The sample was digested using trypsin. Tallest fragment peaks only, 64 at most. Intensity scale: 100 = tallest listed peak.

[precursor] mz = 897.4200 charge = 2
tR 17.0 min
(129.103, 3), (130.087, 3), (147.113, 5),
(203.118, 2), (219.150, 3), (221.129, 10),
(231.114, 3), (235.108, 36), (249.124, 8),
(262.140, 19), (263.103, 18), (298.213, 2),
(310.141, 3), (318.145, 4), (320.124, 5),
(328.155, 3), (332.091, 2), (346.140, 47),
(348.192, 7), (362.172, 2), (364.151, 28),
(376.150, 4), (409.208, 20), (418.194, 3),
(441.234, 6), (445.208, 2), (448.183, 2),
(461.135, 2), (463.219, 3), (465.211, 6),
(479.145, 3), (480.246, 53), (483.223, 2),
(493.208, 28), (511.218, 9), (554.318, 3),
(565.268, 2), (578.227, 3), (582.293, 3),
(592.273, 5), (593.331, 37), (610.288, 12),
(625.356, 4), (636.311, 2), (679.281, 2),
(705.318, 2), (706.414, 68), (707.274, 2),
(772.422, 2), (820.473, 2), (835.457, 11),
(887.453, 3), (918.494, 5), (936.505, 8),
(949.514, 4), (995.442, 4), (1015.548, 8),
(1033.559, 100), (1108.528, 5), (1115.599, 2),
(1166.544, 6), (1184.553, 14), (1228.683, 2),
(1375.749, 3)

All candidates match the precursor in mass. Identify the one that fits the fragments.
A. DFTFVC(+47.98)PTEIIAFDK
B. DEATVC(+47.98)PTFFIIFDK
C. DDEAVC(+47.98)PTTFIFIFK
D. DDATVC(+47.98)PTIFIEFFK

Answer: A (DFTFVC(+47.98)PTEIIAFDK). Matched fragment ions of the b and y series: 14 for A, 3 for B, 1 for C and 1 for D.

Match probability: 90%
Peak annotations:
147.11 → y1
262.14 → y2
409.21 → y3
480.25 → y4
593.33 → y5
706.41 → y6
835.46 → y7
936.51 → y8
1033.56 → y9
1184.55 → y10
263.10 → b2
364.15 → b3
511.22 → b4
610.29 → b5
129.10 → y1-H2O
130.09 → y1-NH3
463.22 → y4-NH3
918.49 → y8-H2O
1015.55 → y9-H2O
1166.54 → y10-H2O
346.14 → b3-H2O
493.21 → b4-H2O
592.27 → b5-H2O
235.11 → a2
483.22 → a4
582.29 → a5
221.13 → FT-CO internal
231.11 → FT-H2O internal
249.12 → FT internal
298.21 → IIA internal
348.19 → TFV internal
441.23 → PTEI internal
479.15 → C(+47.98)PTE internal
554.32 → PTEII internal
625.36 → PTEIIA internal